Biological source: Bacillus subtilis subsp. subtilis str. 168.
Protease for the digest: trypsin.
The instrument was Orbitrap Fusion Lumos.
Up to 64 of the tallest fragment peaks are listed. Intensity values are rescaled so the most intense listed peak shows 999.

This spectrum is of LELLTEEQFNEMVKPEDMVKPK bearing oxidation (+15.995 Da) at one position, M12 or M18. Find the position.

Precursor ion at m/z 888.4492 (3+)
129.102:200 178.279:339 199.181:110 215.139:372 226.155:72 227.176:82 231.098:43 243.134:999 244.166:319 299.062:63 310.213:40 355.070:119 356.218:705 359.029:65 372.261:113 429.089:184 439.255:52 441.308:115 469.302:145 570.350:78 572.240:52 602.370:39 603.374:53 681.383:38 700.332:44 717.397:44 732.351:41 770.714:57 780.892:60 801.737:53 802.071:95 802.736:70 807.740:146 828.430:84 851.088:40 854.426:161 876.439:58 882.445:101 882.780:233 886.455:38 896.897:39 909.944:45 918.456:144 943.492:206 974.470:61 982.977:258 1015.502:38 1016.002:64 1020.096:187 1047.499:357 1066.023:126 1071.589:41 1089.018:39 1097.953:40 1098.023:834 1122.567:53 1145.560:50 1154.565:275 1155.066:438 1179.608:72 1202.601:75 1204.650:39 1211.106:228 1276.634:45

M12 is the site: LELLTEEQFNEM[+15.9949]VKPEDMVKPK. The signal assigned to y6 at 717.397, y8 at 943.492 and y9 at 1071.589 is compatible with M12 and not with M18.

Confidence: 99%
Annotation:
y1-H2O 129.10
LL-CO internal 199.18
a2 215.14
y2-H2O 226.16
LL internal 227.18
TE internal 231.10
b2 243.13
y2 244.17
b3 356.22
y3 372.26
a4 441.31
b4 469.30
b5 570.35
PEDMV internal 572.24
y5 602.37
b6-H2O 681.38
PEDMVK internal 700.33
y6 717.40
y13++ 780.89
y20+++ 807.74
b7 828.43
y14++ 854.43
p-H2O+++ 882.45
p-NH3+++ 882.78
y15-CH4SO++ 886.46
y15-NH3++ 909.94
y15++ 918.46
y8 943.49
y16-NH3++ 974.47
y16++ 982.98
y17-CH4SO++ 1015.50
y17-CH4SO++ 13C 1016.00
y17++ 1047.50
y18-CH4SO++ 1066.02
y9 1071.59
y18-H2O++ 1089.02
y18++ 1098.02
y19-CH4SO++ 1122.57
y19-H2O++ 1145.56
y19++ 1154.57
y19++ 13C 1155.07
y20-NH3++ 1202.60
y20++ 1211.11